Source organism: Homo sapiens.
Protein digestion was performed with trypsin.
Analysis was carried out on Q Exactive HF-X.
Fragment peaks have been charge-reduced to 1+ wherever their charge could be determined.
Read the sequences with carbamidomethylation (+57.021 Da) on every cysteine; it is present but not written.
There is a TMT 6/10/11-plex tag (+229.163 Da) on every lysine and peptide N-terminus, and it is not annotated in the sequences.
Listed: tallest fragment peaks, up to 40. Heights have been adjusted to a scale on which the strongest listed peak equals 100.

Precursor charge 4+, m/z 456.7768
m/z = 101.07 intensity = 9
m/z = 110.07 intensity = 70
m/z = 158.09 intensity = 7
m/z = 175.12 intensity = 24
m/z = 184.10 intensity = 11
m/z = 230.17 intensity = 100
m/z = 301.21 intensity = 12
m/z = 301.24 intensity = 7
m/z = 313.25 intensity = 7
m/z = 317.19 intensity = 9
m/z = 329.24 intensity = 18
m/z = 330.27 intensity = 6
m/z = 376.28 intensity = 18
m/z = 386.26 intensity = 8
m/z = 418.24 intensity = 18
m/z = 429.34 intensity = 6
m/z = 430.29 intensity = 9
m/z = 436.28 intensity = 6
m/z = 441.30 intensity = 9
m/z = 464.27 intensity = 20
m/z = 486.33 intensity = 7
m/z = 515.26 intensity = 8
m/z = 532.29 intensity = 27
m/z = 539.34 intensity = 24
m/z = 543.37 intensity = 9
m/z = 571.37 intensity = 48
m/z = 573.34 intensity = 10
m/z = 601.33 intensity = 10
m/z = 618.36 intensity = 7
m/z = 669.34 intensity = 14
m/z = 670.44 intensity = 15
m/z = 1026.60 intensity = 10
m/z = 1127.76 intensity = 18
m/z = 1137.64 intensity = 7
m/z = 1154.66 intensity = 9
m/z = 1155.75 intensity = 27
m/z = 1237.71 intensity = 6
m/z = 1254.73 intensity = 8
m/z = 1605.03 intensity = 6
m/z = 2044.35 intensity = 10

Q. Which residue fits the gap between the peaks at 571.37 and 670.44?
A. With a residue mass of 99.07, valine (V) matches the gap of 99.07.

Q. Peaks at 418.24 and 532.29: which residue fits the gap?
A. Delta = 114.05; match: asparagine (N) (residue mass 114.04).

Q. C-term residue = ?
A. Arginine, R.

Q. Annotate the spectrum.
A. 101.07 immonium Q, 110.07 immonium H, 158.09 y1-NH3, 175.12 y1, 230.17 intact tag, 301.24 a1, 317.19 y3, 329.24 b1, 418.24 y4, 430.29 a2, 486.33 internal QK, 515.26 y5-NH3, 532.29 y5, 543.37 a3, 571.37 b3, 618.36 y9-H2O^2+, 669.34 y6, 670.44 b4, 1026.60 y7, 1127.76 a6, 1137.64 y8-NH3, 1154.66 y8, 1155.75 b6

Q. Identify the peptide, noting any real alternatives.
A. VEIVQKHNTAAR
Estimated probability: 99%
Alternative assignments: nothing close

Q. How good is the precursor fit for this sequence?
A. theoretical_mz=456.7769; error=-0.1 ppm.